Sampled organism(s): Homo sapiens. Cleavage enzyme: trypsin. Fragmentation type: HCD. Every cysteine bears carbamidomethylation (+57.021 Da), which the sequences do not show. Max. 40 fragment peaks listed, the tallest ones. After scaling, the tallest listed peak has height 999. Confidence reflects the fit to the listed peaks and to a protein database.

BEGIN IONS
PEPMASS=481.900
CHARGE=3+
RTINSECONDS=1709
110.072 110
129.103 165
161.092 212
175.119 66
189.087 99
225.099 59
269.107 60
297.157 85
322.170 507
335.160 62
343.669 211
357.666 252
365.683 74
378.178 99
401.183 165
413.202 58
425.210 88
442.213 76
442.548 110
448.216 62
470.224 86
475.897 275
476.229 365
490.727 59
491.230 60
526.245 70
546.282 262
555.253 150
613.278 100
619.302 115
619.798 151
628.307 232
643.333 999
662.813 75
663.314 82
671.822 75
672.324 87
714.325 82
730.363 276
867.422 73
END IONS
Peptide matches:
1. TSKEMHSPGQWR (99%)
Chemical formula: C61H94N20O19S; Theoretical neutral mass: 1442.6725 Da; Species: Homo sapiens; Precursor neutral mass: 1442.678 Da; Order taken from the database: K3-M5, G9-W11
Labelled peaks:
immonium H	110.072
a2	161.092
y1	175.119
b2	189.087
internal HS	225.099
internal MH	269.107
y5 2+	322.170
b6 2+	357.666
y6 2+	365.683
b7 2+	401.183
y7-H2O 2+	425.210
y11 3+	448.216
parent-H2O 3+	475.897
parent-NH3 3+	476.229
y8-H2O 2+	490.727
y8-H2O 2+ isotope	491.230
internal KEMH	526.245
y4	546.282
y9-H2O 2+	555.253
y10-H2O 2+	619.302
y10-NH3 2+	619.798
y10 2+	628.307
y5	643.333
y11-H2O 2+	662.813
y11-NH3 2+	663.314
y11 2+	671.822
y11 2+ isotope	672.324
b6	714.325
y6	730.363
y7	867.422